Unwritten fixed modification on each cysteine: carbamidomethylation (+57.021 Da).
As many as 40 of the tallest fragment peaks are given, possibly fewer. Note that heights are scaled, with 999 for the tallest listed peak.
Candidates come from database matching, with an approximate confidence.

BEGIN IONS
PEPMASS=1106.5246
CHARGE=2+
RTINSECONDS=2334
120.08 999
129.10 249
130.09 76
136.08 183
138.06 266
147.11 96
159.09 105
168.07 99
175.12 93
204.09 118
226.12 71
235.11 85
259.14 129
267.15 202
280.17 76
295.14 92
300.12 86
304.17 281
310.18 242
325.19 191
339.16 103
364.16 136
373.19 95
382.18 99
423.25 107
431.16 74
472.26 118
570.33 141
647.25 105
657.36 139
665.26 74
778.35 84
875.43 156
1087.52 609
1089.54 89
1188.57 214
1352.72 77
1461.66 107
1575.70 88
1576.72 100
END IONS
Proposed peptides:
1. GVFFSVNSWTPDSMSFIYK, very high, 99%
Modifications: none
Elemental formula: C105H146N22O29S
Calculated monoisotopic mass: 2211.0347 Da
Mass error: -0.0 ppm
Matched intensity: 72%
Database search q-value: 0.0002
Observed mass: 2211.035 Da
Marked peaks: F immonium = 120.08 | a2 = 129.10 | y1-17 = 130.09 | Y immonium = 136.08 | y1 = 147.11 | W immonium = 159.09 | FS internal = 235.11 | FF-28 internal = 267.15 | FF internal = 295.14 | PDS internal = 300.12 | b3 = 304.17 | y2 = 310.18 | FFS-18 internal = 364.16 | FFS internal = 382.18 | PDSM internal = 431.16 | y4 = 570.33 | y5 = 657.36 | PDSMSF internal = 665.26 | y7 = 875.43 | y9 = 1087.52 | y10 = 1188.57 | y12 = 1461.66 | y13 = 1575.70 | y13 isotope = 1576.72

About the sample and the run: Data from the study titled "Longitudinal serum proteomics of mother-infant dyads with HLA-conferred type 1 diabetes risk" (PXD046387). Sample species: Homo sapiens. Sample details: material: serum; clinical group: HLA-conferred type 1 diabetes risk; time: time of delivery. Proteolysis was carried out with trypsin. How were the spectra acquired? On Q Exactive HF, using HCD.